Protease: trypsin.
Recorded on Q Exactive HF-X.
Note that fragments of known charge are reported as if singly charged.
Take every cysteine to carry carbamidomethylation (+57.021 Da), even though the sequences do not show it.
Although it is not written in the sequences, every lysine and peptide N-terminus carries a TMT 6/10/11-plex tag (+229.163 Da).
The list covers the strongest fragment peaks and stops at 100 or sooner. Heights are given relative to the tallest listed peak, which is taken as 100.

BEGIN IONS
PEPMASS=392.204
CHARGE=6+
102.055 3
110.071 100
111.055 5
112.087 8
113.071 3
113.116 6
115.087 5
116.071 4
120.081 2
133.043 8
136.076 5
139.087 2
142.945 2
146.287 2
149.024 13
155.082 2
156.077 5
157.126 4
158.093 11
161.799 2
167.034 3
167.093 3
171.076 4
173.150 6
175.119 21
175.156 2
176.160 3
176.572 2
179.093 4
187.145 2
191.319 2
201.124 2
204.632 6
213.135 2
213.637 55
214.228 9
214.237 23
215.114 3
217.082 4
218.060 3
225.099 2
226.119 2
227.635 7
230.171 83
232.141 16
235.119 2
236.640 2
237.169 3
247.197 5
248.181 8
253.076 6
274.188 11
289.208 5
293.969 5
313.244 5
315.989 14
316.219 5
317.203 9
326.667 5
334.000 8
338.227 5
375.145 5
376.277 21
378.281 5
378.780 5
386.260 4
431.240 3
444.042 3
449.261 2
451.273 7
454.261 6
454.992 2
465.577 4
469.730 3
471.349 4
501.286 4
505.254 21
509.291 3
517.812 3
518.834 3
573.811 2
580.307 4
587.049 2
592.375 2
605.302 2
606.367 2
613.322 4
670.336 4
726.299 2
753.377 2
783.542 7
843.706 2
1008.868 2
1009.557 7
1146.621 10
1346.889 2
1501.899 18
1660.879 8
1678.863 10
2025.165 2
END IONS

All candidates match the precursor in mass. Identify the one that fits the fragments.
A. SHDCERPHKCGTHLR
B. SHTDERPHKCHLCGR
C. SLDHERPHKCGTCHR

Candidate B. Number of matched b and y ions: 5 for A, 9 for B and 2 for C.

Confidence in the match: near certain
What each peak is: 110.071 imm. H | 230.171 cleaved tag | 175.119 y1 | 505.254 y4 | 232.141 y2 | 158.093 y1-NH3 | 1678.863 y11 | 317.203 b1 | 133.043 imm. C(cam) | 112.087 imm. R-NH3 | 227.635 b2++ | 454.261 b2 | 326.667 b4-H2O++ | 289.208 a1 | 375.145 y3-NH3 | 670.336 b4 | 580.307 y7++ | 469.730 b6-NH3++ | 215.114 y2-NH3 | 102.055 imm. E | 592.375 internal-PHK